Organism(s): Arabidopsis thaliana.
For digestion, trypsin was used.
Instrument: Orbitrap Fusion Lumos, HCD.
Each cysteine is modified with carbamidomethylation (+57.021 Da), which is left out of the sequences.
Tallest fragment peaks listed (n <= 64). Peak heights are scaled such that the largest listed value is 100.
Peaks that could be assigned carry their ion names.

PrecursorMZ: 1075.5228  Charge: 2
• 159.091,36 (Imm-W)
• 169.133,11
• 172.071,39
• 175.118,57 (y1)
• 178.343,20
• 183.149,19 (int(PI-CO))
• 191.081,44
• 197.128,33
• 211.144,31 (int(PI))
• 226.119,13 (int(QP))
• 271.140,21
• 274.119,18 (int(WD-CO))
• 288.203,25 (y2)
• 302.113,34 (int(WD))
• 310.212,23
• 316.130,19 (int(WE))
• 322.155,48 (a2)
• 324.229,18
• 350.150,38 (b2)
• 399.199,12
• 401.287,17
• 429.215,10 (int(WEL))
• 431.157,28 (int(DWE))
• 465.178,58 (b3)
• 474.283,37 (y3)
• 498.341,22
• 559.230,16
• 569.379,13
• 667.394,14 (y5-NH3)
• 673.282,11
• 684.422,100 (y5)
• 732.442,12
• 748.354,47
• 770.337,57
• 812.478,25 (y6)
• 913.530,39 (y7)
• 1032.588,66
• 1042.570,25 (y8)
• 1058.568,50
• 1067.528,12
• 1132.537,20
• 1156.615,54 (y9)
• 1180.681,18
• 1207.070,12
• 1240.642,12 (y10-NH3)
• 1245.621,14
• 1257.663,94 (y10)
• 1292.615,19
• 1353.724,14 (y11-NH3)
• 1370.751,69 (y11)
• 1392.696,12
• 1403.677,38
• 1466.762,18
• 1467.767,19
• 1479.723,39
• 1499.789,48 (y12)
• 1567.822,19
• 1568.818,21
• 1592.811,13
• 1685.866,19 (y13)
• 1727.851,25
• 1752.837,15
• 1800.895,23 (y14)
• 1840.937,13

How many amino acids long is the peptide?
It contains 16 residues.

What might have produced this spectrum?
YWDWELTNETQPIWLR
Probability correct: 0.99

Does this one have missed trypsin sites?
Missed sites: 0.